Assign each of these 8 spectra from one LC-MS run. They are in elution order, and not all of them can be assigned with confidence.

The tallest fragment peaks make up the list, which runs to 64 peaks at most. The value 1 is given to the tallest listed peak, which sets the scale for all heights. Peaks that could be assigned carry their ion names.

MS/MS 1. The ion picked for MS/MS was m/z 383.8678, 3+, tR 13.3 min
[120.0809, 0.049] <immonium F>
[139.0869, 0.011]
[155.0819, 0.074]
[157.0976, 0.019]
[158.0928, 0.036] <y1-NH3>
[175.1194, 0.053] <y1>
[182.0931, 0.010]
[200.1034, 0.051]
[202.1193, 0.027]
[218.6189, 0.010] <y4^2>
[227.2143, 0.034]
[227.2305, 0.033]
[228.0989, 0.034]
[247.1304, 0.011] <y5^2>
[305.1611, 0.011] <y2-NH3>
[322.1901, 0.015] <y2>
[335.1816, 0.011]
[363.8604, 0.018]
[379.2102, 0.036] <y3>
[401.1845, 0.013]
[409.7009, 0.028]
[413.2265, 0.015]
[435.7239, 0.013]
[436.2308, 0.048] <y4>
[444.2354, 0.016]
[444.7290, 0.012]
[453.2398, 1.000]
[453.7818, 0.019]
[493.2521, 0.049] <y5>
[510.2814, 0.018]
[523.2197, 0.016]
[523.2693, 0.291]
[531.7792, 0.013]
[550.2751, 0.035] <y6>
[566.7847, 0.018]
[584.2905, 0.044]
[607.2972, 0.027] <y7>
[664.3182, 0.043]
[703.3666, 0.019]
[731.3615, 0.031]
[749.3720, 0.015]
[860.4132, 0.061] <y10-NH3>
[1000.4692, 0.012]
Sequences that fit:
1. GGRGGRGGGGGFR via the M+2 peak - firm, 98%

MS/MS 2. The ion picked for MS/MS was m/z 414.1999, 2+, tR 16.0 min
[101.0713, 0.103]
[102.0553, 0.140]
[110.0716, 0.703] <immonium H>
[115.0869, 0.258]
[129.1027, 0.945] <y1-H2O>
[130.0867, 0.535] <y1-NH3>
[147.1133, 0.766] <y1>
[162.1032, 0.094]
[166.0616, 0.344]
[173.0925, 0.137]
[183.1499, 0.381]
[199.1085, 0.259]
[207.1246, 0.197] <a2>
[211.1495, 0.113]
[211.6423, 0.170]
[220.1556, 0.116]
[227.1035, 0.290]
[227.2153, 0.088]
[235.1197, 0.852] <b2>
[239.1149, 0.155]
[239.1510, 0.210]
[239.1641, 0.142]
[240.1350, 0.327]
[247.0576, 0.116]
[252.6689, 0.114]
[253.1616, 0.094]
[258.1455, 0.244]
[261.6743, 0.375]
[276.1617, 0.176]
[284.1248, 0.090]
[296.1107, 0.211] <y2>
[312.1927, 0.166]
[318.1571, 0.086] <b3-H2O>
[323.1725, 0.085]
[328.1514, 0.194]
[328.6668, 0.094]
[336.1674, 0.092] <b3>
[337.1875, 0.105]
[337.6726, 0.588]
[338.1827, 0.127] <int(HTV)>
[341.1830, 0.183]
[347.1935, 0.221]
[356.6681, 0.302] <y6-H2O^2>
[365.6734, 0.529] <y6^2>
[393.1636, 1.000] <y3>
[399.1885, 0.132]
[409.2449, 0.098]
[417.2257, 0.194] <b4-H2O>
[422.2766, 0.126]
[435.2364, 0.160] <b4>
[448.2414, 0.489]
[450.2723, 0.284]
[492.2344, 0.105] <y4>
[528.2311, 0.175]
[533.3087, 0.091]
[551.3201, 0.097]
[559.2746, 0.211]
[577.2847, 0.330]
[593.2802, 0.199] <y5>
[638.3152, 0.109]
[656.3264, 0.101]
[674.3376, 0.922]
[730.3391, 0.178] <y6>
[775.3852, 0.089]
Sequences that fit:
1. PHTVPC[+45.9877]K - good, 90%

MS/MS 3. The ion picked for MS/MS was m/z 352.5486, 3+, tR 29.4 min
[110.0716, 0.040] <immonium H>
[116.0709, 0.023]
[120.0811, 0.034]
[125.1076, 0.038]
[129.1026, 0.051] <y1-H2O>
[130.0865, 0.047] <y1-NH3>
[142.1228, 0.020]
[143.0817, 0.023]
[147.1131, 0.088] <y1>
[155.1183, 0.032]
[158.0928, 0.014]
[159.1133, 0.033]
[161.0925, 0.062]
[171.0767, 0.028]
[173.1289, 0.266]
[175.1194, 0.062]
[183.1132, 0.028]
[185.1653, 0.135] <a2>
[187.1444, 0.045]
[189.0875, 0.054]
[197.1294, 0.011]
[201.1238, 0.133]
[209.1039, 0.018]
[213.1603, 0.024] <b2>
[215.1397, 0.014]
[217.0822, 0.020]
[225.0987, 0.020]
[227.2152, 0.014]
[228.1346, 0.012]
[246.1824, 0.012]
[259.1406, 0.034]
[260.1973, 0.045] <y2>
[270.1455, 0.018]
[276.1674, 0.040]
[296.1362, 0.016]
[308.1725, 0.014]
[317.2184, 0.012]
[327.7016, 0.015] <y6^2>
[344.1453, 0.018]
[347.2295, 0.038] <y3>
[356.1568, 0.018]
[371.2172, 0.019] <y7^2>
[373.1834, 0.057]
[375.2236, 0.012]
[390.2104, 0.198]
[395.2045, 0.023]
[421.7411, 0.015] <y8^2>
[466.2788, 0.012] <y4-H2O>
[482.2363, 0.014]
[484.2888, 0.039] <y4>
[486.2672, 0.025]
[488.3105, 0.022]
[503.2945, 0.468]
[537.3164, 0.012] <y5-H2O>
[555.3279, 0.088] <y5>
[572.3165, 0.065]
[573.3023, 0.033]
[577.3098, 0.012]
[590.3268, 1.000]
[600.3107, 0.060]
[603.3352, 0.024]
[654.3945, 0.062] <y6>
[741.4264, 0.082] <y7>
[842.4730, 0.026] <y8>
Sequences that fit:
1. VLTSVAHSLK via the M+1 peak - firm, 99%

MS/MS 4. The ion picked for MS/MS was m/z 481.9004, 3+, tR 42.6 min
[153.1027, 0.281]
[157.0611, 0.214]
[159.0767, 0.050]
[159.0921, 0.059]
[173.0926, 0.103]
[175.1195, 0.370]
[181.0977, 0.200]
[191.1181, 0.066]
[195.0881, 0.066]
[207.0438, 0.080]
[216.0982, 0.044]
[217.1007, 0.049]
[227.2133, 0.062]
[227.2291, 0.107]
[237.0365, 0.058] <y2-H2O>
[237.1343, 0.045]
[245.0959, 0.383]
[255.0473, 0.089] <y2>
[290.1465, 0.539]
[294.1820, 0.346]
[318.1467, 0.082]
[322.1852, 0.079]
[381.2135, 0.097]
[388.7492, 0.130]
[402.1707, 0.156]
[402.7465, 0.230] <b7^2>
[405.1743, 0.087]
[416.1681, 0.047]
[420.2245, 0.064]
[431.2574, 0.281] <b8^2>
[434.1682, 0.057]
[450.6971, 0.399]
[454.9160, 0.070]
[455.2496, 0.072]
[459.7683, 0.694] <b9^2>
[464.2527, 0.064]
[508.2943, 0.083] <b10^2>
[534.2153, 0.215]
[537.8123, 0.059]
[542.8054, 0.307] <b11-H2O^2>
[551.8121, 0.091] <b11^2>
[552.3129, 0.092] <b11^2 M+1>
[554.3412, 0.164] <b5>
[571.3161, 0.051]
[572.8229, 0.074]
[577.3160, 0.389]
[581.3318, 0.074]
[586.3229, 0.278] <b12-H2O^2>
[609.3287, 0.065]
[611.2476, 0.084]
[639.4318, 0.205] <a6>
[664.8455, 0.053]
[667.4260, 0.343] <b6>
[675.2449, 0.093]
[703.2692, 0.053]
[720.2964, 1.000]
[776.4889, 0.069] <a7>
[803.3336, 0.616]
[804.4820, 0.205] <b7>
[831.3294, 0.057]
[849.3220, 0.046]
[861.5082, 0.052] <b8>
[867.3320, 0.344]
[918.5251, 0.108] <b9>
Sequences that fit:
1. RVLGQLHGGPSSC[+45.9877]S - good, 90%

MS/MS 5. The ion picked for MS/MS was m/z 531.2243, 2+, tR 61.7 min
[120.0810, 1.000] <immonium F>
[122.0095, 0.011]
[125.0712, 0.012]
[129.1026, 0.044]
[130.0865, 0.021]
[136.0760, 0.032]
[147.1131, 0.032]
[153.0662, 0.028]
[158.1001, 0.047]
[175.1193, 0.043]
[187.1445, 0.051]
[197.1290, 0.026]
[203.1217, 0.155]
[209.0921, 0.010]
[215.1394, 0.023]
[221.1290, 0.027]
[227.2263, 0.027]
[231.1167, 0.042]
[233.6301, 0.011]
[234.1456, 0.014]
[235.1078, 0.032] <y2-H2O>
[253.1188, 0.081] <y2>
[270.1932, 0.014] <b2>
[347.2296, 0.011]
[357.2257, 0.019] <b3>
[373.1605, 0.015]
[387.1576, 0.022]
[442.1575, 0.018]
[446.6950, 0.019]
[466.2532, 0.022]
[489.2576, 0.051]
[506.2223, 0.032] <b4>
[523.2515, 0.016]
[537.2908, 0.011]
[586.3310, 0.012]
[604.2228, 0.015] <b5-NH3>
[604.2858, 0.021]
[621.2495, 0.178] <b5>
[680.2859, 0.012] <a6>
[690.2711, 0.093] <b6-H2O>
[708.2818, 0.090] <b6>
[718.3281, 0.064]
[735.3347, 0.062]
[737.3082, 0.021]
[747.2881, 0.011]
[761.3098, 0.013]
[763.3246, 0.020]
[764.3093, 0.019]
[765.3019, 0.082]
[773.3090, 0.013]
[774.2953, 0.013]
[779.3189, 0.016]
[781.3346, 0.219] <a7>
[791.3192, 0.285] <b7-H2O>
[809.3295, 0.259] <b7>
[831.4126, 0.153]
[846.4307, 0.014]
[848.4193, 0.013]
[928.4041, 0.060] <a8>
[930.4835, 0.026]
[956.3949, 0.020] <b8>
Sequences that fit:
1. RLSC[+45.9877]DSTFS - good, 90%

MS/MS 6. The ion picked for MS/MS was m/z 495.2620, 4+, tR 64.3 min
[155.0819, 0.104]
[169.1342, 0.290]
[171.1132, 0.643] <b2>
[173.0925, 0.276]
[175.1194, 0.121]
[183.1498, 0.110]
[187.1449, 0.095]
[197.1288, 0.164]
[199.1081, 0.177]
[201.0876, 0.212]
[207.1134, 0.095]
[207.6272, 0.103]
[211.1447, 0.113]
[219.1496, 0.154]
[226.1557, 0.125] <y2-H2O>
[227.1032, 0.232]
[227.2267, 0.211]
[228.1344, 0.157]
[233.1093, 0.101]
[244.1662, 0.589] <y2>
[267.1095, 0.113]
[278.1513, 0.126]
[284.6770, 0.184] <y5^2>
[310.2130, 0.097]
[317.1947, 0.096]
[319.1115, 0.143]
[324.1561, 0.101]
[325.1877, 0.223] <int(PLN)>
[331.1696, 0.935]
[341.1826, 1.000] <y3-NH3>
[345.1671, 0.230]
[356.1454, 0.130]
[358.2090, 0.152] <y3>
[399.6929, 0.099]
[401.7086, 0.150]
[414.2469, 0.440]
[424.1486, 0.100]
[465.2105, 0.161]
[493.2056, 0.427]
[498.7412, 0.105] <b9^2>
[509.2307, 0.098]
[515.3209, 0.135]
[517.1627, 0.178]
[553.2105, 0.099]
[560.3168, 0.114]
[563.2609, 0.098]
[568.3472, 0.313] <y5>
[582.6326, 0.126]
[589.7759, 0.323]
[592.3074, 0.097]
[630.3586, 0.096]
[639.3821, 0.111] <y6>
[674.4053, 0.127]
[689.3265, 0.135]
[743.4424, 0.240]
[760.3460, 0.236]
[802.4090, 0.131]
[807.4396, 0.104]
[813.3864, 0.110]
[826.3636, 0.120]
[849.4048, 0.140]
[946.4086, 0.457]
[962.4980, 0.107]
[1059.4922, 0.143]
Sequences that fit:
1. VAPEEHPTLLTEAPLNPK + a sodium ion in place of a proton (+21.982 Da) (site open) - tentative, 40%

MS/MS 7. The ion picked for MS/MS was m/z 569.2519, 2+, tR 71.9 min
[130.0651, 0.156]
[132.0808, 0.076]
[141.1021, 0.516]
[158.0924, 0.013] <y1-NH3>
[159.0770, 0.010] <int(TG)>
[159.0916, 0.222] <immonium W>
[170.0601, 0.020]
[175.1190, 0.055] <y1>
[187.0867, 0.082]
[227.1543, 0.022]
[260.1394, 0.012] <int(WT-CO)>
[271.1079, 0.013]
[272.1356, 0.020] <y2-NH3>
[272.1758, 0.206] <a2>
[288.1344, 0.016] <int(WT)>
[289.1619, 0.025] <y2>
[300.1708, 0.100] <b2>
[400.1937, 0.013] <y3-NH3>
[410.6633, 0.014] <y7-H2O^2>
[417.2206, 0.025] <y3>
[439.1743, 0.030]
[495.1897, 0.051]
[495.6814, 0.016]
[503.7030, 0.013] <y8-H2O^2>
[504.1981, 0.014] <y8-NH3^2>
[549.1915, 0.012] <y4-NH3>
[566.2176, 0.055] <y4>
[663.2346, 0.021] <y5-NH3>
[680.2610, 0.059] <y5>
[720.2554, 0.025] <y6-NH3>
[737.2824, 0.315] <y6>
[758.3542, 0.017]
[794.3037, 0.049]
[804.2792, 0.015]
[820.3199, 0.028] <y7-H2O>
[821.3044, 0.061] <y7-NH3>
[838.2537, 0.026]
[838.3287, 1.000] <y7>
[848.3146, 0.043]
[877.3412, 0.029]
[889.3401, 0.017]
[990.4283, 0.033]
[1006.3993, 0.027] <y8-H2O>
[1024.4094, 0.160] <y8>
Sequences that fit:
1. IWTGNC[+45.9877]QNR - good, 90%

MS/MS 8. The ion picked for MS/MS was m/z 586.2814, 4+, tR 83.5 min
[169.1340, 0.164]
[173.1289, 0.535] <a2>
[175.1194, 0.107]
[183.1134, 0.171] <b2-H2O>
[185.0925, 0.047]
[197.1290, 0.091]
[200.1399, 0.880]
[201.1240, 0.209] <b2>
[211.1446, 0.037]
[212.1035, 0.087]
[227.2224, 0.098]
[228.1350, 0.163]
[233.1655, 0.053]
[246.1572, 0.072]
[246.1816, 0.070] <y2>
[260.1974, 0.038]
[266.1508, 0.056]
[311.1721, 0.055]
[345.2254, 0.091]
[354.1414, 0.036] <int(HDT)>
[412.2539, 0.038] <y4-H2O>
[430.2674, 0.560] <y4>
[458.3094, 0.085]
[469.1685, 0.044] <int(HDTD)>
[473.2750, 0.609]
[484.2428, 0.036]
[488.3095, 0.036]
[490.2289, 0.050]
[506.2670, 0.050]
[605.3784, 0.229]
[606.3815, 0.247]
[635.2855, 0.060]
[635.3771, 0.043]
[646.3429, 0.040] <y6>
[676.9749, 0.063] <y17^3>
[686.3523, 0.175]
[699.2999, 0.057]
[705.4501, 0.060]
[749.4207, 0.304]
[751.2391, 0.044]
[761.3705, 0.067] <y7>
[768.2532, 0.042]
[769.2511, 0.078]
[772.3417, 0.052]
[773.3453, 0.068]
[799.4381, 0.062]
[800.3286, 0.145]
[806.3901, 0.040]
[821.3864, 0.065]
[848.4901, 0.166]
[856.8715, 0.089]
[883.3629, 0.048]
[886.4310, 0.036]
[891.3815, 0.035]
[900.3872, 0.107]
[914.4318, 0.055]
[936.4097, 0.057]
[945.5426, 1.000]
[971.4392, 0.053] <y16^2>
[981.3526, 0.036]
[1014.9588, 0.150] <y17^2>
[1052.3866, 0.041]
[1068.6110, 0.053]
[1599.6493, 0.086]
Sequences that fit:
1. LSLSDWERPWSSHDTDPSVK - good, 90%

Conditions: This sample is of Danio rerio origin. Protease for the digest: trypsin. Acquired with HCD fragmentation.